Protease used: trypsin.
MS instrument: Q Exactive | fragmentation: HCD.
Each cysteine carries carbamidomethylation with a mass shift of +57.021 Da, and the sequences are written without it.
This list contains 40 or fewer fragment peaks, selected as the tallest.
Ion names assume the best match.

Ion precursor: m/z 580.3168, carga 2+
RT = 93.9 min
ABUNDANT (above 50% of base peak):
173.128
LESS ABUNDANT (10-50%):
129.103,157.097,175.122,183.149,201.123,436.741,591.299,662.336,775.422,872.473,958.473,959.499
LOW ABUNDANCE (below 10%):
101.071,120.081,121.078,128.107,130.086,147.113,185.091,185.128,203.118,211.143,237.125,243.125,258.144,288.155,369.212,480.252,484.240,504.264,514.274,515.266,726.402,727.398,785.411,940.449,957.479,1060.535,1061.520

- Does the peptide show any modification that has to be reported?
  None.

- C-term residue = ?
  K (lysine).

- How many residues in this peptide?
  Its length is 11 residues.

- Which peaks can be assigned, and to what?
  173.128 a2, 959.499 y9, 201.123 b2, 662.336 y6, 436.741 y8²⁺, 872.473 y8, 775.422 y7, 183.149 PI-CO internal, 129.103 y1-H2O, 157.097 SP-CO internal, 591.299 y5, 185.091 SP internal, 480.252 y9²⁺, 288.155 b3, 185.128 IA internal, 484.240 PIASD internal, 369.212 SPIA internal, 211.143 PI internal, 147.113 y1, 130.086 y1-NH3, 258.144 y2-H2O, 504.264 y4

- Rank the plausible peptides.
  TVSPIASDLEK
Conf.: very high, 99%

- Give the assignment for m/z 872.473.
  The peak at m/z 872.473 is y8: the last 8 residues (PIASDLEK), charge 1+.